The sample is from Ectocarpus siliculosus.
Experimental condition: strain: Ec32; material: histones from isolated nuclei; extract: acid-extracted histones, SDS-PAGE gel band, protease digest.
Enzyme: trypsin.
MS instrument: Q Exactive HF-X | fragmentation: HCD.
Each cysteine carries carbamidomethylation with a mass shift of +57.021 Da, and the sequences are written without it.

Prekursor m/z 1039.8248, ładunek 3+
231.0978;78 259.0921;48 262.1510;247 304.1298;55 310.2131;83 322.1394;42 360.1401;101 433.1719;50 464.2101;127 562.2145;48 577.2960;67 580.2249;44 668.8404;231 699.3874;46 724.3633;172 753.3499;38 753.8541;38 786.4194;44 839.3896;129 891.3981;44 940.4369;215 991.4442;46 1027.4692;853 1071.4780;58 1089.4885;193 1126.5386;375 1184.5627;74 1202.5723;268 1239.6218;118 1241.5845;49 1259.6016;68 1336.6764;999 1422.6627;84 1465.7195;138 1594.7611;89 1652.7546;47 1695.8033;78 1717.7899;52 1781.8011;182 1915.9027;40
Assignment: EASESGPM(+15.99)KGVIGYTEEPLVSTDFISDSR
Probability: 99%
Chemical formula: C133H209N33O51S
Error: +1.0 ppm
Cleavages seen: 16 of 28
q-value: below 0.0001
Species: Ectocarpus siliculosus
Measured neutral mass: 3116.453 Da
Residues the ladder does not order: E1-V11, S26-D27, S28-R29
Peak labels: 1336.6764: y12 | 1027.4692: y9 | 1126.5386: y10 | 1202.5723: b12 | 262.1510: y2 | 668.8404: y12^2+ | 940.4369: y8 | 1089.4885: b11 | 1781.8011: b17 | 724.3633: y6 | 1465.7195: y13 | 839.3896: y7 | 464.2101: y4 | 1239.6218: y11 | 360.1401: internal-TEE | 1594.7611: y14 | 1422.6627: b14 | 310.2131: internal-PLV | 231.0978: internal-TE | 1695.8033: y15 | 1184.5627: b12-H2O | 1259.6016: b13 | 577.2960: y5 | 1071.4780: b11-H2O | 304.1298: internal-GYT-H2O | 1717.7899: b17-CH4SO | 1241.5845: b13-H2O | 259.0921: internal-EE | 1652.7546: b16 | 891.3981: b17^2+ | 322.1394: internal-GYT | 1915.9027: y17 | 753.8541: b15-H2O^2+ isotope | 753.3499: b15-H2O^2+